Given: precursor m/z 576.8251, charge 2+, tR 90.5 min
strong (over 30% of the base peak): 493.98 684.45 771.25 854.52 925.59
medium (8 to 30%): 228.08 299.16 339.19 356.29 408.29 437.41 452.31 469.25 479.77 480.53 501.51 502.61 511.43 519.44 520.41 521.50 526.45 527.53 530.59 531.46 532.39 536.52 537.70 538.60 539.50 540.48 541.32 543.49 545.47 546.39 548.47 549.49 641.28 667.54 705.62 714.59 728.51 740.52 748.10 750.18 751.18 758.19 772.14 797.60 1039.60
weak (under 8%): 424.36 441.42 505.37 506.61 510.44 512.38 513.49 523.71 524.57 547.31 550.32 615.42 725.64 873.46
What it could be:
1) INAGIYIFNK: 0.99
Elemental formula: C55H85N13O14; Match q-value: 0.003; Stretches of unproven order: F8-K10
Peak assignments: 228.08 = b2 | 299.16 = b3 | 339.19 = b4-17 | 356.29 = b4 | 408.29 = y3 | 441.42 = a5 | 452.31 = b5-17 | 469.25 = b5 | 520.41 = y9^2 | 521.50 = y4 | 615.42 = b6-17 | 684.45 = y5 | 728.51 = b7-17 | 797.60 = y6 | 854.52 = y7 | 925.59 = y8 | 1039.60 = y9

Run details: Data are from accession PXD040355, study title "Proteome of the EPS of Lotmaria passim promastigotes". The protein sample was treated with trypsin for digestion. These are CID spectra acquired on LTQ Orbitrap Velos. Fragment masses are of low resolution, good to about 0.5 m/z.